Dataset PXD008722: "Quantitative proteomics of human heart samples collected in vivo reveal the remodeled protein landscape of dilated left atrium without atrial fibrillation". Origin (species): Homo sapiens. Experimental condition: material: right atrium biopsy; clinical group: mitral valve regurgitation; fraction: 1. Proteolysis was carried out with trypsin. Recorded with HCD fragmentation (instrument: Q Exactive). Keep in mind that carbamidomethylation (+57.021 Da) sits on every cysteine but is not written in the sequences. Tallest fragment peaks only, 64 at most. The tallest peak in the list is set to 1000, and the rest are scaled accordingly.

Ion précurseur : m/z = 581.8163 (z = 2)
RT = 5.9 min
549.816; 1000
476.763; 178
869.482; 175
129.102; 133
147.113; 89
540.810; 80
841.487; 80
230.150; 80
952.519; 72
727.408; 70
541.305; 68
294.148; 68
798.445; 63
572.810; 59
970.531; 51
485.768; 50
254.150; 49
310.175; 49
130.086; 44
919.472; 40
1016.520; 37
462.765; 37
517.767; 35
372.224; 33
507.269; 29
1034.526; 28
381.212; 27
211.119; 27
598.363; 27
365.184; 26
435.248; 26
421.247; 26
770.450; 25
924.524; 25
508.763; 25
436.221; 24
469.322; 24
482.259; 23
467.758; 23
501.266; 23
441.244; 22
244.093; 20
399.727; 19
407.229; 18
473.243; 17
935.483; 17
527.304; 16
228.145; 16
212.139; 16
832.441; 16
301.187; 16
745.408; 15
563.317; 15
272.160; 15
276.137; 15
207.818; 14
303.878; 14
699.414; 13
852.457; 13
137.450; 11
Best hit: ARLKEEAAM[+15.9949]K
How sure: 99%
Modified residues: oxidation on M9; Mass error: +0.4 ppm; Share of listed intensity explained: 69%; Backbone bonds with an ion: 7 of 9; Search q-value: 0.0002; Protein match: Protein FAM162A (FAM162A, Q96A26); Protein's organism: Homo sapiens; Stretches of unproven order: A1-R2, L3-K4
Assigned peaks: y1-18 at 129.102, y1-17 at 130.086, y1 at 147.113, b2-17 at 211.119, b2 at 228.145, y2-64 at 230.150, y2-18 at 276.137, y2 at 294.148, y3-64 at 301.187, y3 at 365.184, y4-64 at 372.224, b7^2+ at 399.727, b8^2+ at 435.248, y4 at 436.221, b4 at 469.322, y5-64 at 501.266, b9^2+ at 508.763, parent-64^2+ at 549.816, parent-18^2+ at 572.810, b5 at 598.363, a6 at 699.414, b6 at 727.408, a7 at 770.450, b7 at 798.445, a8 at 841.487, b8-17 at 852.457, b8 at 869.482, y8 at 935.483, b9-64 at 952.519, b9 at 1016.520